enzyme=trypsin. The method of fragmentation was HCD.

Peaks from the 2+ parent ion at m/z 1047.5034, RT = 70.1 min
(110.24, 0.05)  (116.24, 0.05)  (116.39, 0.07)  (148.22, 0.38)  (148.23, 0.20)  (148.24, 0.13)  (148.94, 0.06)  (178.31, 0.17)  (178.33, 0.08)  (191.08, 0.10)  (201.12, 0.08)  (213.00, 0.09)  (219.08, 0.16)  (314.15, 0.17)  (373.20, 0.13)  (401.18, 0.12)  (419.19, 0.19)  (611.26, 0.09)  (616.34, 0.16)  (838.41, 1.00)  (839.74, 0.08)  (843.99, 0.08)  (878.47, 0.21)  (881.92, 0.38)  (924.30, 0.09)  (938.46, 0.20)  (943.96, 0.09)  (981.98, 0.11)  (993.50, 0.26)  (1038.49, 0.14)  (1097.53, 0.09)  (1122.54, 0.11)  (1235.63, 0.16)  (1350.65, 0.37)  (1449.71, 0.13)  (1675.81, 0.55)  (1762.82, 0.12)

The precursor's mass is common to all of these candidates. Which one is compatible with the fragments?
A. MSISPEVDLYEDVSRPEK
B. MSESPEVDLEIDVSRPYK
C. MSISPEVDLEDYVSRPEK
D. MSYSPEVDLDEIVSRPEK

C

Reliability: almost certain
Annotated peaks: 191.08 (a2), 201.12 (int SI), 219.08 (b2), 314.15 (b3-H2O), 373.20 (y3), 401.18 (b4-H2O), 419.19 (b4), 616.34 (y5), 838.41 (y14^2), 878.47 (y7), 881.92 (y15^2), 938.46 (y16^2), 981.98 (y17^2), 993.50 (y8), 1038.49 (precursor-H2O^2), 1122.54 (y9), 1235.63 (y10), 1350.65 (y11), 1449.71 (y12), 1675.81 (y14), 1762.82 (y15)